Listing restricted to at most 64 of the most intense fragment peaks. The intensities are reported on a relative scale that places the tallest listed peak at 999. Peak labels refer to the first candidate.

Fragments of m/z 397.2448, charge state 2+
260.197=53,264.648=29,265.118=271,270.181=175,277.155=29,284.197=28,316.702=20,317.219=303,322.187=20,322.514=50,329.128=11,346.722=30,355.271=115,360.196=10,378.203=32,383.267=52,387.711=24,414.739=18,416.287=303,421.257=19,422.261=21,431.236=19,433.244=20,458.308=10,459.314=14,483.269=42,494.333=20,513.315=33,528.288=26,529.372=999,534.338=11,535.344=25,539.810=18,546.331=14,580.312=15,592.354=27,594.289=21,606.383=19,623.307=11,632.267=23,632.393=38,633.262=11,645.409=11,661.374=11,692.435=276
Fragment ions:
260.197: y2
265.118: b2
270.181: LVG internal
277.155: YL internal
317.219: y3
346.722: y6^2
360.196: b3-18
378.203: b3
383.267: LVGI internal
416.287: y4
433.244: YLVG internal
529.372: y5
692.435: y6
Peptide candidates: {"TYLVGIK": "confident"}
Precursor error: +0.6 ppm; Matched intensity: 77%; Precursor neutral mass: 792.475 Da

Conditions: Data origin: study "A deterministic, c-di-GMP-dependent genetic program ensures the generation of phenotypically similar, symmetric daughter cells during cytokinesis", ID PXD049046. Sampled organism(s): Myxococcus xanthus. The peptides come from proteins digested with trypsin. The fragmentation method was HCD, and the measurements were made on Orbitrap Exploris 480.